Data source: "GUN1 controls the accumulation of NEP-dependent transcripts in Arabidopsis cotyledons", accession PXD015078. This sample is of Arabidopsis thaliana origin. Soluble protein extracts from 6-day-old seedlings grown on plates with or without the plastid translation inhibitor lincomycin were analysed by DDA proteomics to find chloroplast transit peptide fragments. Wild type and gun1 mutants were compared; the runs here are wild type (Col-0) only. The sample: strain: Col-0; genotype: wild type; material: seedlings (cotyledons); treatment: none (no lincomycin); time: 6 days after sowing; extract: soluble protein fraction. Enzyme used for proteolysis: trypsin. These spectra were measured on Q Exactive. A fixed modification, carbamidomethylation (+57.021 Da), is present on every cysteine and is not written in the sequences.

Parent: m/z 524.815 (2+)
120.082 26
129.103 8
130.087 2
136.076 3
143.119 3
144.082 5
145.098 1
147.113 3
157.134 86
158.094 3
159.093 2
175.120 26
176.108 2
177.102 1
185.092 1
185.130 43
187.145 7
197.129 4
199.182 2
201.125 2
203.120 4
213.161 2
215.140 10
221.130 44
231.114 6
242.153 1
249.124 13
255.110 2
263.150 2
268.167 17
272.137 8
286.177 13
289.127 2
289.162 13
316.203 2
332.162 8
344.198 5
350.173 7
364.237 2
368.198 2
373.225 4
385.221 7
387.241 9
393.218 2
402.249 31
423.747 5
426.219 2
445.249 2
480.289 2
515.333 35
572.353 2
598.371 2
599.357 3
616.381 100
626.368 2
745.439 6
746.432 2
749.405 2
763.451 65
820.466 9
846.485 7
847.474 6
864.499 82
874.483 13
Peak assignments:
* 175.120 = y1 +R
* 289.162 = y2 +N
* 402.249 = y3 +L
* 515.333 = y4 +I
* 616.381 = y5 +T
* 763.451 = y6 +F
* 864.499 = y7 +T
* 185.130 = b2 +AL
* 286.177 = b3 +T
* 158.094 = y1-NH3
* 272.137 = y2-NH3
* 385.221 = y3-NH3
* 598.371 = y5-H2O
* 599.357 = y5-NH3
* 745.439 = y6-H2O
* 373.225 = y6-H2O 2+
* 846.485 = y7-H2O
* 847.474 = y7-NH3
* 423.747 = y7-H2O 2+
* 480.289 = y8-H2O 2+
* 268.167 = b3-H2O
* 157.134 = a2
* 187.145 = internal LT-CO
* 197.129 = internal LT-H2O
* 215.140 = internal LT
* 221.130 = internal TF-CO
* 231.114 = internal TF-H2O
* 249.124 = internal TF
* 332.162 = internal TFT-H2O
* 350.173 = internal TFT
* 120.082 = F immonium
Best candidate: ALTFTILNR - 99%
Chemical formula: C48H81N13O13; Backbone bonds with an ion: 7 of 8; Order not shown by the fragments: A1-L2